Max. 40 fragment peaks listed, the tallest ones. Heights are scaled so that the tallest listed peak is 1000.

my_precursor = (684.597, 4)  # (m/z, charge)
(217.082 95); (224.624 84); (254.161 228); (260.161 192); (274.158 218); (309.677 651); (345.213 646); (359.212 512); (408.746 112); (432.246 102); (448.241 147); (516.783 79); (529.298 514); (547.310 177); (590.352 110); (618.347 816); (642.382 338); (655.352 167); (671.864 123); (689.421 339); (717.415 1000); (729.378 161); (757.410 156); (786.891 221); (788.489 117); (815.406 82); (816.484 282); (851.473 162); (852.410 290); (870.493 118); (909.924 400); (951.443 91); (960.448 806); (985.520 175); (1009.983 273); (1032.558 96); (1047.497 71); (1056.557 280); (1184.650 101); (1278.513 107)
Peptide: RPHGVAVVTDMDDGTKADIDLPSPTK [0.99]
Formula: C116H191N33O41S
Calculated mass: 2734.3596 Da
Explained intensity: 93%
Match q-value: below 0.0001
Protein: Putative lipid-binding protein (CTHT_0056130, G0SC68)
Position in protein: 64-89
Measured neutral mass: 2734.359 Da
Stretches of unproven order: R1-P2, H3-G4, G14-T15, P24-K26
Explained peaks:
(217.082 95) (TD internal); (224.624 84) (b4++); (254.161 228) (b2+); (260.161 192) (?); (274.158 218) (b5++); (309.677 651) (b6++); (345.213 646) (y3+); (359.212 512) (b7++); (408.746 112) (b8++); (432.246 102) (y4+); (448.241 147) (b4+); (516.783 79) (b10++); (529.298 514) (y5+); (547.310 177) (b5+); (590.352 110) (a6+); (618.347 816) (b6+); (642.382 338) (y6+); (655.352 167) (?); (671.864 123) (y13++); (689.421 339) (a7+); (717.415 1000) (b7+); (729.378 161) (y14++); (757.410 156) (y7+); (786.891 221) (y15++); (788.489 117) (a8+); (815.406 82) (?); (816.484 282) (b8+); (851.473 162) (?); (852.410 290) (y16++); (870.493 118) (y8+); (909.924 400) (y17++); (951.443 91) (y18-H2O++); (960.448 806) (y18++); (985.520 175) (y9+); (1009.983 273) (y19++); (1032.558 96) (b10+); (1047.497 71) (b20++); (1056.557 280) (y10+); (1184.650 101) (y11+); (1278.513 107) (?)

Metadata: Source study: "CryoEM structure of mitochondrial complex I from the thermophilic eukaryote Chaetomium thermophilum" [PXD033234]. Sample organism: Thermochaetoides thermophila. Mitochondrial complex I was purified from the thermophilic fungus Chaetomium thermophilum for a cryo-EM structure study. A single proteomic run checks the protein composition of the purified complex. The sample: material: purified mitochondrial complex I. Cleaved with trypsin. Instrument used: Orbitrap Fusion Lumos. Fragmentation used: HCD.